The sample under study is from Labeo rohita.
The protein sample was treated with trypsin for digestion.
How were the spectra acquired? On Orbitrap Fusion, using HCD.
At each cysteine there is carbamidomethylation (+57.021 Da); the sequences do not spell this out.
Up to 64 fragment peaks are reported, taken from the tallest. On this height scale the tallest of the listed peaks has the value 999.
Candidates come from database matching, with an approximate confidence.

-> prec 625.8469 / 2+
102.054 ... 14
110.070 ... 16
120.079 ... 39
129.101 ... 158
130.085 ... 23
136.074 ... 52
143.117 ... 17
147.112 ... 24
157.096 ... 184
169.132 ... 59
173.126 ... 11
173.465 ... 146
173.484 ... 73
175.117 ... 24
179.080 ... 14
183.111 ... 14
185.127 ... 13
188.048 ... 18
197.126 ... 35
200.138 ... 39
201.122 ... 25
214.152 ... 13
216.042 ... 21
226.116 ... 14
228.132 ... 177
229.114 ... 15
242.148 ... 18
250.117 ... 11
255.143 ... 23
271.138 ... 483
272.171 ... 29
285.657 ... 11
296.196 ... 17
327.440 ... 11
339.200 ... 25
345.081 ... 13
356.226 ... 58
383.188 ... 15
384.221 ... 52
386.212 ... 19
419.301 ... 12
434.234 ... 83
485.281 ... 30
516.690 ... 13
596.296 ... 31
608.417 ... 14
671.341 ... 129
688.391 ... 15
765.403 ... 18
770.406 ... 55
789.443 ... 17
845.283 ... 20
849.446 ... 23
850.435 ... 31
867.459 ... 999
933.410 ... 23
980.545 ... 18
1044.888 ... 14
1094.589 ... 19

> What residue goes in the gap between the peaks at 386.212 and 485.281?
The spacing of 99.069 matches valine (V), whose residue mass is 99.068.

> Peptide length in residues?
Its length is 11 residues.

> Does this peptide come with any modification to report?
Yes, record carbamylation on the N-terminus.

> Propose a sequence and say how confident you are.
* [Carbamyl]-LNIPVGEVNPR	very likely, 90%

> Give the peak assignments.
- E immonium, 102.054
- a1, 129.101
- b1, 157.096
- internal PV-CO, 169.132
- y1, 175.117
- internal PV, 197.126
- internal NI-CO, 200.138
- internal EV-CO, 201.122
- internal NI, 228.132
- internal EV, 229.114
- y2-NH3, 255.143
- b2, 271.138
- y2, 272.171
- a3, 356.226
- internal PVGE, 383.188
- b3, 384.221
- y3, 386.212
- y8 2+, 434.234
- y4, 485.281
- internal PVGEVN, 596.296
- y6, 671.341
- y7, 770.406
- y8-H2O, 849.446
- y8-NH3, 850.435
- y8, 867.459
- y9, 980.545
- y10, 1094.589

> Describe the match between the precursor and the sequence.
Taking 625.8462 as the calculated m/z, the error equals +1.1 ppm.

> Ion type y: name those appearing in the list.
y1, y2, y3, y4, y6, y7, y8, y9 and y10.

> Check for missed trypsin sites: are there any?
Count: 0.